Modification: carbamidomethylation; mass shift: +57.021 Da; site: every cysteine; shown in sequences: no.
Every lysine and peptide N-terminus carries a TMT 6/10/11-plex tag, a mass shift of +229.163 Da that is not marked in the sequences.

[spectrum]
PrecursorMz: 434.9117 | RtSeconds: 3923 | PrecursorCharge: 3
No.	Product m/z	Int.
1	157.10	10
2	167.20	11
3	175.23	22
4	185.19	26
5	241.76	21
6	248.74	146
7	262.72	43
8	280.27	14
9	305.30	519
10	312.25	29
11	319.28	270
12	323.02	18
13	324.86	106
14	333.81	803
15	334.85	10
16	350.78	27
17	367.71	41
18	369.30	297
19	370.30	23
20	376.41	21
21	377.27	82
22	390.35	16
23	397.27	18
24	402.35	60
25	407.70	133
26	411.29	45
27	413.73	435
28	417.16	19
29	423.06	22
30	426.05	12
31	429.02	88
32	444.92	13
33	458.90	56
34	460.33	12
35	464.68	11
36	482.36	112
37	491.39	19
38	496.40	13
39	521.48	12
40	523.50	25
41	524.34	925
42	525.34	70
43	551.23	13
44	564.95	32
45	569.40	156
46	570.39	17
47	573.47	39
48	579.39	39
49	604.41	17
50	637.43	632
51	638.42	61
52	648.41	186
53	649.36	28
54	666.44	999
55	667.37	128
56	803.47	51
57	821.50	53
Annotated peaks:
175.23,y1
312.25,y2
369.30,y3
482.36,y4
241.76,y4++
569.40,y5
666.44,y6
333.81,y6++
377.27,b1
524.34,b2
637.43,b3
319.28,b3++
367.71,b4++
821.50,b5
411.29,b5++
564.95,b8++
648.41,y6-H2O
324.86,y6-H2O++
803.47,b5-H2O
402.35,b5-H2O++
458.90,b6-H2O++
429.02,prec-H2O+++
370.30,y3 13C
525.34,b2 13C
570.39,y5 13C
638.42,b3 13C
667.37,y6 13C
Shortlist:
1. M(ox)FLPSLGHR (secure)
Mods: oxidation on M1
Calculated mass: 1301.7117 Da
Mass error: +1.2 ppm
Matched intensity: 75%
Source protein: Exosome complex component 10 (EXOSC10, Q01780)
Residues: 694-702
Species: Homo sapiens
Order not fixed by the main ion series: none

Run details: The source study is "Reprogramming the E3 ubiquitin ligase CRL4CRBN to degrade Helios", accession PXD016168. Organism(s): Homo sapiens. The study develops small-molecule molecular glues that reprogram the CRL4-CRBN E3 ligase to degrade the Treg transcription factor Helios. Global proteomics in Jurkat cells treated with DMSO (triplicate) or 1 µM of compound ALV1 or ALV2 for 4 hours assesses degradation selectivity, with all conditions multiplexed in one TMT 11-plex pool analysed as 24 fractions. Conditions of this sample: run type: fraction series; strain: Jurkat; material: cells; health: T-cell acute lymphoblastic leukemia cell line; time: 4 hours; tmt channels: vehicle (DMSO) x3, ALV1 1 µM, ALV2 1 µM; fraction: 8. The protease used was trypsin. How were the spectra acquired? On Orbitrap Fusion Lumos, using CID. MS2 resolution: low (0.5 m/z tolerance).